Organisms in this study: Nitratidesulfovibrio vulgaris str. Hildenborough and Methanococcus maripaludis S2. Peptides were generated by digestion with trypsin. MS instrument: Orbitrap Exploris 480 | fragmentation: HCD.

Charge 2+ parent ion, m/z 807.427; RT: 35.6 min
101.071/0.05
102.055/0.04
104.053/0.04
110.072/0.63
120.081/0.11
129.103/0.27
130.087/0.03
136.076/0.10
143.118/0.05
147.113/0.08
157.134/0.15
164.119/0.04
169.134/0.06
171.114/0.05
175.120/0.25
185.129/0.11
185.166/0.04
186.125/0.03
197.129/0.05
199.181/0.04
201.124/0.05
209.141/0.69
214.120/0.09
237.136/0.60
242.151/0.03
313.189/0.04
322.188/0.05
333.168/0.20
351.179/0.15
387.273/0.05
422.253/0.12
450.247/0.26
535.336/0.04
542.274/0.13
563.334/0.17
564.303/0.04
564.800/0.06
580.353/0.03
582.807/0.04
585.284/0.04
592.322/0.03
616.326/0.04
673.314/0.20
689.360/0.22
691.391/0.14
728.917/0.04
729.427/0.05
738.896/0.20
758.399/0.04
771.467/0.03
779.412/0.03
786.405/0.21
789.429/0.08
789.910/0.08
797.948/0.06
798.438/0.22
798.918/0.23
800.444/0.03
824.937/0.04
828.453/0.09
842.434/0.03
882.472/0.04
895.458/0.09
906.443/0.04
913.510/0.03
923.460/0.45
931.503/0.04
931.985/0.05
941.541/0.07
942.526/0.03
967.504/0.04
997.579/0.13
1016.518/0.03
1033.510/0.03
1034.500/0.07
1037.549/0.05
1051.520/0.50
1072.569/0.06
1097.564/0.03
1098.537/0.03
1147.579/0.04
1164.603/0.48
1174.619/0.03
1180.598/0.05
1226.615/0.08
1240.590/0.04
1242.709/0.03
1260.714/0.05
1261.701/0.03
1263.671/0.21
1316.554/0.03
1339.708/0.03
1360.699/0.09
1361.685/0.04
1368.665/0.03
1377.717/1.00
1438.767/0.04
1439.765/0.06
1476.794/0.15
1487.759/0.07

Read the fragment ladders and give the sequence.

Charge 2+ and m/z 807.427 put the neutral mass of the precursor at 1612.839 Da.

y fragments, read from the C-terminus, starting with one water and one proton (19.018):
y1 175.120: +156.102 = R
y2 322.188: +147.068 = F
y4 542.274: +220.086 = a mass that would fit G + Y
y5 673.314: +131.040 = M
y6 786.405: +113.091 = L/I
y7 923.460: +137.055 = H
y8 1051.520: +128.060 = Q
y9 1164.603: +113.083 = L/I
y10 1263.671: +99.068 = V
y11 1377.717: +114.046 = N
y12 1476.794: +99.077 = V
The last y ion falls 137.05 short of MH+, which corresponds to H

Here is the b series, read from the N-terminus and starting from a proton (1.007):
b2 237.136: +236.129 = a mass that would fit H + V
b3 351.179: +114.043 = N
b4 450.247: +99.068 = V
b5 563.334: +113.087 = L/I
b6 691.391: +128.057 = Q
b7 828.453: +137.062 = H
b8 941.541: +113.088 = L/I
b9 1072.569: +131.028 = M

Sequence with mass gaps: HVNVLQHLM<220.086>FR. Leu and Ile weigh the same, so both are written L.

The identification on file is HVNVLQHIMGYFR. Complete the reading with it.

GY weighs 220.085, for the gap of 220.086.
Its calculated mass is 1612.830 Da, and the precursor gives 1612.839.

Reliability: near certain
Identified fragments: y11 at 1377.717 | a2 at 209.141 | imm. H at 110.072 | b2 at 237.136 | y8 at 1051.520 | y9 at 1164.603 | y7 at 923.460 | b4 at 450.247 | y1 at 175.120 | p-NH3++ at 798.918 | y11++ at 689.360 | y6 at 786.405 | y10 at 1263.671 | b3-H2O at 333.168 | y12++ at 738.896 | y5 at 673.314 | b5 at 563.334 | y12 at 1476.794 | b3 at 351.179 | b6 at 691.391 | y4 at 542.274 | a4 at 422.253 | imm. F at 120.081 | imm. Y at 136.076 | b7 at 828.453 | y11-NH3 at 1360.699 | internal-VN at 214.120 | b8 at 941.541 | y8-NH3 at 1034.500 | b9 at 1072.569 | imm. Q at 101.071 | y2 at 322.188 | y9++ at 582.807 | a5 at 535.336 | imm. M at 104.053 | internal-VNV at 313.189 | y9-NH3 at 1147.579 | internal-VN-CO at 186.125 | internal-LQ at 242.151